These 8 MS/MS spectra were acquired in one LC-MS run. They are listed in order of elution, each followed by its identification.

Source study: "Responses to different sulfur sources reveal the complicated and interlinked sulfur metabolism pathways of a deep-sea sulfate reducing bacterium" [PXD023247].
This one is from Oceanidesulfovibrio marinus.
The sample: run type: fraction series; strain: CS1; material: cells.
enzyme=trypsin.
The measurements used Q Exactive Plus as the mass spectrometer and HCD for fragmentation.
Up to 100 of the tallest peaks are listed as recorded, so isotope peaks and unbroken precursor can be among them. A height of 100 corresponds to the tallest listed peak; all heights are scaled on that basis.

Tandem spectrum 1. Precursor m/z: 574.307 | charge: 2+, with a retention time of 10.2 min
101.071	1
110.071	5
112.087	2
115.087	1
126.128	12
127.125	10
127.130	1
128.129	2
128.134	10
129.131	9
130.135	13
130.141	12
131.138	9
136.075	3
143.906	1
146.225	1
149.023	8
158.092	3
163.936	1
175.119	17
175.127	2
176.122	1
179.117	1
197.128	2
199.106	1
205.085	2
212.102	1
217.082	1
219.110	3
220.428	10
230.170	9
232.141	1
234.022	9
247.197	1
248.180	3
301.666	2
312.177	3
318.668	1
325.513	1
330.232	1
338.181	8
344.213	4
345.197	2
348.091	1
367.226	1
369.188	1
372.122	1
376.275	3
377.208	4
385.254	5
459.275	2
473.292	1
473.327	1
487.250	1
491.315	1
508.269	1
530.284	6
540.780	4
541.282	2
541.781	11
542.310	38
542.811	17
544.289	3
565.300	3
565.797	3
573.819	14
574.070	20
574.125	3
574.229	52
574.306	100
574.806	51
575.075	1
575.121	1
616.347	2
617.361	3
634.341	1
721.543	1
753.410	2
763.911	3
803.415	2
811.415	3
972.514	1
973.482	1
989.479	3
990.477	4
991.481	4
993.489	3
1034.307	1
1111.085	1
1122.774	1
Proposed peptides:
#1 (+229.16)-DVTAHYGR, 90%
Theoretical neutral mass: 1146.5985 Da | Neutral mass: 1146.599 Da | Order not fixed by the main ion series: V2-A4
Fragment assignments:
110.07 immonium H
112.09 immonium R-17
126.13 tag reporter
127.13 tag reporter
127.13 tag reporter
128.13 tag reporter
128.13 tag reporter
129.13 tag reporter
130.14 tag reporter
130.14 tag reporter
131.14 tag reporter
136.08 immonium Y
158.09 y1-17
175.12 y1
176.12 y1 isotope
230.17 tag ion
232.14 y2
345.20 b1
377.21 b5(2+)
487.25 b7(2+)
565.30 p-18(2+)
565.80 p-18(2+) isotope
574.31 p(2+)
574.81 p(2+) isotope
616.35 b4
753.41 b5
803.42 y7
973.48 b7

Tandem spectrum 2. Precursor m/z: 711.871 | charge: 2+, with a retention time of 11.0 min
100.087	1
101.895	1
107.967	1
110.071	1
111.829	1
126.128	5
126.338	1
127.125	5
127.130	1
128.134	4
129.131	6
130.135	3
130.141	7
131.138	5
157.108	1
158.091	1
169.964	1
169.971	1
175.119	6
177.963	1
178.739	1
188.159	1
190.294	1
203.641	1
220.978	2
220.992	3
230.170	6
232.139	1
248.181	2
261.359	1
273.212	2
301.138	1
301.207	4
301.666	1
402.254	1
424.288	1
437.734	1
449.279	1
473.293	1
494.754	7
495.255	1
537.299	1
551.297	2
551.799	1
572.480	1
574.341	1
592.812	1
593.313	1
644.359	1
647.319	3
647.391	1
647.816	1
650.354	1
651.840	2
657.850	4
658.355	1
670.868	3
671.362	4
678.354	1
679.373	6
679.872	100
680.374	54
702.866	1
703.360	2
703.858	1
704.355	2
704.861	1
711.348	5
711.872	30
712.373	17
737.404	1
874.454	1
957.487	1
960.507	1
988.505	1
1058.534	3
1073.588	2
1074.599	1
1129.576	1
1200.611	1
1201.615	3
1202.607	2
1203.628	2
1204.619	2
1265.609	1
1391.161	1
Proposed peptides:
#1 (+229.16)-ATATYHNIM(+15.99)R, 99%
Theoretical neutral mass: 1421.7288 Da | Neutral mass: 1421.727 Da | Order not fixed by the main ion series: none
Fragment assignments:
110.07 immonium H
126.13 tag reporter
127.13 tag reporter
127.13 tag reporter
128.13 tag reporter
129.13 tag reporter
130.14 tag reporter
130.14 tag reporter
131.14 tag reporter
157.11 y1-18
158.09 y1-17
175.12 y1
230.17 tag ion
273.21 a1
301.21 b1
402.25 b2
437.73 b6(2+)
473.29 b3
494.75 b7(2+)
495.26 b7(2+) isotope
551.30 b8(2+)
551.80 b8(2+) isotope
574.34 b4
679.87 p-64(2+)
680.37 p-64(2+) isotope
702.87 p-18(2+)
703.36 p-17(2+)
703.86 p-17(2+) isotope
711.87 p(2+)
712.37 p(2+) isotope
737.40 b5
874.45 b6
957.49 y8-64
960.51 a7
988.51 b7
1058.53 y9-64

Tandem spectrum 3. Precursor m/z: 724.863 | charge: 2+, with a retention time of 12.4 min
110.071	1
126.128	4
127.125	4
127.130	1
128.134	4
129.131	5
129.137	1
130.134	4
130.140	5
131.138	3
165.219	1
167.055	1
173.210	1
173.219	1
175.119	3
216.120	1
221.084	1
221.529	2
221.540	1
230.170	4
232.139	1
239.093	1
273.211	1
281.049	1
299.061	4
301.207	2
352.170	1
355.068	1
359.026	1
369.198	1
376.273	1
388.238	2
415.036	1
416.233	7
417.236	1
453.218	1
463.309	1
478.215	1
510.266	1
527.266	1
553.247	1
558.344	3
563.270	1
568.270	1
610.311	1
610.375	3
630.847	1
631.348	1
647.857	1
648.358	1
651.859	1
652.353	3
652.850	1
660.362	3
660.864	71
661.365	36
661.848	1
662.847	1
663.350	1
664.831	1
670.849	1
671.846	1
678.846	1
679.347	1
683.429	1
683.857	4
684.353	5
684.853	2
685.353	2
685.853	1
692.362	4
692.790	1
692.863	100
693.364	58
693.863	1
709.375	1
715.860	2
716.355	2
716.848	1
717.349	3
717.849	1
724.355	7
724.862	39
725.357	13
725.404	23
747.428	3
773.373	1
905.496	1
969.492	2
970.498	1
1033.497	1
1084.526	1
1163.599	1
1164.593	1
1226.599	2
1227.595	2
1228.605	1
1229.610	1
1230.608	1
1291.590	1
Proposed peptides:
#1 (+229.16)-ADM(+15.99)IVM(+15.99)GTHGR, 90%
Theoretical neutral mass: 1447.7115 Da | Neutral mass: 1447.711 Da | Order not fixed by the main ion series: V5-M6, G7-T8
Fragment assignments:
110.07 immonium H
126.13 tag reporter
127.13 tag reporter
127.13 tag reporter
128.13 tag reporter
129.13 tag reporter
129.14 tag reporter
130.13 tag reporter
130.14 tag reporter
131.14 tag reporter
175.12 y1
230.17 tag ion
232.14 y2
273.21 a1
301.21 b1
352.17 y3-17
369.20 y3
388.24 a2
416.23 b2
417.24 b2 isotope
453.22 y4-17
527.27 y5
563.27 b3
692.86 p-64(2+)
693.36 p-64(2+) isotope
693.86 p-64(2+) 2nd isotope
709.38 y7-64
715.86 p-18(2+)
716.36 p-18(2+) isotope
724.86 p(2+)
773.37 y7
969.49 y9-64
970.50 y9-64 isotope
1033.50 y9
1084.53 y10-64

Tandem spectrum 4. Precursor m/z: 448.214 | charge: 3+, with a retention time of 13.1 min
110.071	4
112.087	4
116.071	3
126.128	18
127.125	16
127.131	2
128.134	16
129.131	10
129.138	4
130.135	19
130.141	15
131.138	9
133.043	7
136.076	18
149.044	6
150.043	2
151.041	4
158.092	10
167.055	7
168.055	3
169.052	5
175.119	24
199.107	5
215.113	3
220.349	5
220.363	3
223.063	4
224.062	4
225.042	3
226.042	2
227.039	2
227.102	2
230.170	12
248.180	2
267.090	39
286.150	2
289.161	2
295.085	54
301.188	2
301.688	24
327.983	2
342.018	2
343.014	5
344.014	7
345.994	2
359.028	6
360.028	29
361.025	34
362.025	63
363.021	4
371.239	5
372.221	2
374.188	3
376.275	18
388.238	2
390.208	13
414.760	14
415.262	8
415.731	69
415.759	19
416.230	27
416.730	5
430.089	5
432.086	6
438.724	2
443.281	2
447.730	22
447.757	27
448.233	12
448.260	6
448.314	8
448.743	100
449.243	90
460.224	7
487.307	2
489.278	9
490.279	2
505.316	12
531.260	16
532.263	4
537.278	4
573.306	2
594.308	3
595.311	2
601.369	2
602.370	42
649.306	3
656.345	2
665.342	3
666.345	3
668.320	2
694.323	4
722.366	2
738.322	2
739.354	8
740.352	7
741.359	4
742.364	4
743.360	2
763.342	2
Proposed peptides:
#1 (+229.16)-GEDYC(+57.02)VTNR, 90%
Theoretical neutral mass: 1341.6186 Da | Neutral mass: 1341.620 Da | Order not fixed by the main ion series: G1-D3
Fragment assignments:
112.09 immonium R-17
126.13 tag reporter
127.13 tag reporter
127.13 tag reporter
128.13 tag reporter
129.13 tag reporter
129.14 tag reporter
130.14 tag reporter
130.14 tag reporter
131.14 tag reporter
133.04 immonium C(cam)
136.08 immonium Y
158.09 y1-17
175.12 y1
230.17 tag ion
289.16 y2
388.24 a2
390.21 y3
489.28 y4
490.28 y4 isotope
531.26 b3
532.26 b3 isotope
649.31 y5
694.32 b4

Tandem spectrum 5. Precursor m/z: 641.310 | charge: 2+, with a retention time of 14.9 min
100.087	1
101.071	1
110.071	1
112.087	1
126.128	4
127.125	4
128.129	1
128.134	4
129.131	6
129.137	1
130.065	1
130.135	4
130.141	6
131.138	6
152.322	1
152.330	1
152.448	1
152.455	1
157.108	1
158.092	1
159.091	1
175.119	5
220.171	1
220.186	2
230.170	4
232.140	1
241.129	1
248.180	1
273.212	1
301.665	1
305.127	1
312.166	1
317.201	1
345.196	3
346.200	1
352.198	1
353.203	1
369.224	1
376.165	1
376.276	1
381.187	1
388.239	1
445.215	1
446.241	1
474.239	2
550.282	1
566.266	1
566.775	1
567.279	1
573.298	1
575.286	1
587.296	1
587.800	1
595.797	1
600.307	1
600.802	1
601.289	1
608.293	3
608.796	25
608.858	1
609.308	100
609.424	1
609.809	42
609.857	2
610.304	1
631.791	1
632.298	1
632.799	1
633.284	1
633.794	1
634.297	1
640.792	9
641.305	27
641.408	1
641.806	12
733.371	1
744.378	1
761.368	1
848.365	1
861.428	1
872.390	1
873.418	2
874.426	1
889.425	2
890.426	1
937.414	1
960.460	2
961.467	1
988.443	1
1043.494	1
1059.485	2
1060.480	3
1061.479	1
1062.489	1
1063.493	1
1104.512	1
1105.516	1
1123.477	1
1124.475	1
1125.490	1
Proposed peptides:
#1 (+229.16)-DETWQAM(+15.99)R, 90%
Theoretical neutral mass: 1280.6022 Da | Neutral mass: 1280.605 Da | Order not fixed by the main ion series: none
Fragment assignments:
101.07 immonium Q
112.09 immonium R-17
126.13 tag reporter
127.13 tag reporter
128.13 tag reporter
128.13 tag reporter
129.13 tag reporter
129.14 tag reporter
130.14 tag reporter
130.14 tag reporter
131.14 tag reporter
157.11 y1-18
158.09 y1-17
159.09 immonium W
175.12 y1
230.17 tag ion
305.13 y2-17
317.20 a1
345.20 b1
346.20 b1 isotope
376.17 y3-17
446.24 a2
474.24 b2
575.29 b3
609.31 p-64(2+)
609.81 p-64(2+) isotope
632.30 p-18(2+)
632.80 p-18(2+) isotope
641.31 p(2+)
641.81 p(2+) isotope
733.37 a4
744.38 y6-64
761.37 b4
861.43 a5
872.39 b5-17
873.42 y7-64
874.43 y7-64 isotope
889.43 b5
890.43 b5 isotope
937.41 y7
960.46 b6
961.47 b6 isotope
1043.49 b7-64

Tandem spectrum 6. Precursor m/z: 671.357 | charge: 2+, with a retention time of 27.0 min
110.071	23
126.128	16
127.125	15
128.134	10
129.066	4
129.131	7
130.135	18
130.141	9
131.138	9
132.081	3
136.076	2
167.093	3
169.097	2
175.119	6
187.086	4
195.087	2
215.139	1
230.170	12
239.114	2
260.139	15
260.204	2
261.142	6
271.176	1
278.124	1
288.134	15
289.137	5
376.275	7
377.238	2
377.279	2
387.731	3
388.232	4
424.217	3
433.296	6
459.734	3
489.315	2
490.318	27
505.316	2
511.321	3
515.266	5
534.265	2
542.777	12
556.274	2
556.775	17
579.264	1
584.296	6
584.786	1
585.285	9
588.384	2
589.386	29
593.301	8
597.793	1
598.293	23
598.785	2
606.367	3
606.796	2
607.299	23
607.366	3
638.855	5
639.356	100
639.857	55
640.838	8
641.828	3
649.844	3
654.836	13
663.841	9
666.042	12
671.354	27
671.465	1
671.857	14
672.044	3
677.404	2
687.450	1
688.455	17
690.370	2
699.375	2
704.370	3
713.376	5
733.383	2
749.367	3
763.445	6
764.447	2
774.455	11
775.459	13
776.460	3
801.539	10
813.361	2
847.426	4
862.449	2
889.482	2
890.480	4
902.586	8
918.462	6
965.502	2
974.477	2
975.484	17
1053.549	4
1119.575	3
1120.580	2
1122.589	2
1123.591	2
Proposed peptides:
#1 (+229.16)-M(+15.99)SDYAIQLR, 90%
Theoretical neutral mass: 1340.6961 Da | Neutral mass: 1340.699 Da | Order not fixed by the main ion series: S2-D3, Y4-A5, I6-L8
Fragment assignments:
126.13 tag reporter
127.13 tag reporter
128.13 tag reporter
129.13 tag reporter
130.14 tag reporter
130.14 tag reporter
131.14 tag reporter
136.08 immonium Y
175.12 y1
230.17 tag ion
271.18 y2-17
515.27 b3-64
579.26 b3
639.36 p-64(2+)
639.86 p-64(2+) isotope
671.35 p(2+)
671.86 p(2+) isotope
749.37 b5-64
763.45 y6
764.45 y6 isotope
813.36 b5
862.45 b6-64
965.50 y8
Probably mixed in: (+229.16)-FQGGNNAGHTLVVGGK(+229.16), 3+, precursor 672.05. Ions: y1 376.28, y2 433.30, y3 490.32, y4 589.39, y5 688.46, b5 733.38, y6 801.54, b6 847.43, y7 902.59, b7 918.46, b8 975.48

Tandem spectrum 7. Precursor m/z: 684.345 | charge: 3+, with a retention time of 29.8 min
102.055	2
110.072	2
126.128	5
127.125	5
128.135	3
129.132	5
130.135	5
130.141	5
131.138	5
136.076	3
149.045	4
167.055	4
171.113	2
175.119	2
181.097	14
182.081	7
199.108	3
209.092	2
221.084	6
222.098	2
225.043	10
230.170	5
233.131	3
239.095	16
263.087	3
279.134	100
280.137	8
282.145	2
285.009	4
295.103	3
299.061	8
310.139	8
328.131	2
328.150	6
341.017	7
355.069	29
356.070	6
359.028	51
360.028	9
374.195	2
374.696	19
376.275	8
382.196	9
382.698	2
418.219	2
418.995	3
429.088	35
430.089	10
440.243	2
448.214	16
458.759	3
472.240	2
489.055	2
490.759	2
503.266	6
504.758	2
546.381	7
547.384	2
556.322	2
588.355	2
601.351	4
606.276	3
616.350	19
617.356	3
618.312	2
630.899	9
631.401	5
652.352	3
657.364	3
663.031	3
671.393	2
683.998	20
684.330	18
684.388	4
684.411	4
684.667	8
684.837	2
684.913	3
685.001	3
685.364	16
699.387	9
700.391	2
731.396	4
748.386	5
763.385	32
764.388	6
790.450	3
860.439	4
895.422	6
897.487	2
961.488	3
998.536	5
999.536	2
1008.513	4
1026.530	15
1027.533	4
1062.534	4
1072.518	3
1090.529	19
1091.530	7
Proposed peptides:
#1 (+229.16)-AMEGIENC(+57.02)QNEGLK(+229.16), 90%
Theoretical neutral mass: 2050.0229 Da | Neutral mass: 2050.013 Da | Order not fixed by the main ion series: A1-G4, N7-E11, G12-L13
Fragment assignments:
102.06 immonium E
126.13 tag reporter
127.13 tag reporter
128.14 tag reporter
129.13 tag reporter
130.14 tag reporter
130.14 tag reporter
131.14 tag reporter
230.17 tag ion
376.28 y1
546.38 y3
547.38 y3 isotope
618.31 b4
731.40 b5
860.44 b6

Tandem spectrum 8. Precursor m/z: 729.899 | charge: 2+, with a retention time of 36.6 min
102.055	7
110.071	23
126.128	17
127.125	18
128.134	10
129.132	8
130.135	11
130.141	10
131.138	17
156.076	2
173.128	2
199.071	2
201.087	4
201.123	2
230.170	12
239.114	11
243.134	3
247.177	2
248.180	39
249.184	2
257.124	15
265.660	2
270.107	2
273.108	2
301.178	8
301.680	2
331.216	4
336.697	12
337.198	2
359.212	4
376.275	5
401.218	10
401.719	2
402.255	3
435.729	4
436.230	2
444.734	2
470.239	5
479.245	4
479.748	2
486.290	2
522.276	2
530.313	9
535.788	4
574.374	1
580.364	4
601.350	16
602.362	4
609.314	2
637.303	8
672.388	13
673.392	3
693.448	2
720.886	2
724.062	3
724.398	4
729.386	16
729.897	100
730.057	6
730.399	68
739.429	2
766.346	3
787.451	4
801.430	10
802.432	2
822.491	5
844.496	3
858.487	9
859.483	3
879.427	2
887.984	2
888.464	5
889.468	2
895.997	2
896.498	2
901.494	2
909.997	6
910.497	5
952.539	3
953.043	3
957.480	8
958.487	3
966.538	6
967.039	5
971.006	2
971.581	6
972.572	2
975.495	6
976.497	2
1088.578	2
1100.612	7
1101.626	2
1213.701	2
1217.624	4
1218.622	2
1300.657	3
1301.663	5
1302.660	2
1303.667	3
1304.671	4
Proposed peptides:
#1 (+229.16)-EYDELGFK(+229.16), 90%
Theoretical neutral mass: 1457.7808 Da | Neutral mass: 1457.783 Da | Order not fixed by the main ion series: G6-F7
Fragment assignments:
102.06 immonium E
126.13 tag reporter
127.13 tag reporter
128.13 tag reporter
129.13 tag reporter
130.14 tag reporter
130.14 tag reporter
131.14 tag reporter
230.17 tag ion
331.22 a1
359.21 b1
376.28 y1
522.28 b2
580.36 y3
609.31 a3
637.30 b3
693.45 y4
720.89 p-18(2+)
729.90 p(2+)
730.40 p(2+) isotope
766.35 b4
822.49 y5
879.43 b5